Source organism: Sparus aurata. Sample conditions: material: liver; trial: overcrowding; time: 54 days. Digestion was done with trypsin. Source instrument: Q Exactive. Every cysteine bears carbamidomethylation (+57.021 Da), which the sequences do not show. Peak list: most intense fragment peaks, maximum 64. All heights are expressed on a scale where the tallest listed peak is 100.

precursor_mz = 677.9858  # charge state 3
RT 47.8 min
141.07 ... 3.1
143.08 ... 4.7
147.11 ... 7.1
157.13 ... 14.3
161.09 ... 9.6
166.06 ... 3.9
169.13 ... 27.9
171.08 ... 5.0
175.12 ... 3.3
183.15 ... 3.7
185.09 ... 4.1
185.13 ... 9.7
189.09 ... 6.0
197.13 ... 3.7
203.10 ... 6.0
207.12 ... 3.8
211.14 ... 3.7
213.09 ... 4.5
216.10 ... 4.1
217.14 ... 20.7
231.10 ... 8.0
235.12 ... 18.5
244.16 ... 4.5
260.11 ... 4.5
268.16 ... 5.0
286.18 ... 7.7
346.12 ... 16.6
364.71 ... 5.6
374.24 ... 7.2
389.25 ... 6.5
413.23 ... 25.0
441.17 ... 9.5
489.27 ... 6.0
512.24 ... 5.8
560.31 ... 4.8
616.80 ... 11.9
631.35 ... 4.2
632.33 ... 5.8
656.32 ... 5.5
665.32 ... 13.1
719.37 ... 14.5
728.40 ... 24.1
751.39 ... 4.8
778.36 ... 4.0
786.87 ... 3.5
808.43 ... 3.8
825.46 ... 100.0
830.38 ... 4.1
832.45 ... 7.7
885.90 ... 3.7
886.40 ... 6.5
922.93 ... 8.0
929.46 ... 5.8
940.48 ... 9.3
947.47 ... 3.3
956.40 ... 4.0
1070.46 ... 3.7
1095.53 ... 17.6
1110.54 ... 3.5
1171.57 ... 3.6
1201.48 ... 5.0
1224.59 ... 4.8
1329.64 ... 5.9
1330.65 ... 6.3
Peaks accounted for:
| m/z | ion |
|---|---|
| 147.11 | y(1) +K |
| 374.24 | y(3) +NL |
| 489.27 | y(4) +D |
| 751.39 | y(6) +YV |
| 1095.53 | y(9) +SQE |
| 616.80 | y(10)++ +H |
| 1329.64 | y(11) +P |
| 665.32 | y(11)++ |
| 830.38 | y(14)++ +NTD |
| 656.32 | y(11)-H2O++ |
| 885.90 | y(15)-NH3++ |
| 217.14 | a(2) |
| 886.40 | y(15)-NH3++ 13C |
| 1330.65 | y(11) 13C |
Proposed peptide: IMQNTDPHSQEYVDNLK - firm, 99%
Mods: none
Elemental formula: C86H134N24O31S
Precursor error: -0.6 ppm
Share of listed intensity explained: 21%
Cleavages seen: 8 of 16
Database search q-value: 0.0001
Taxon: Sparus aurata
Order not fixed by the main ion series: I1-Q3, N4-D6, S9-E11, Y12-V13, N15-L16
Likely co-fragmented peptide: ALTEDPPASLNAR, charge 2, m/z 677.85; its peaks: y(1) 175.12, b(2) 185.13, b(3) 286.18, y(5) 560.31, y(6) 631.35, y(7) 728.40, y(8) 825.46, y(9) 940.48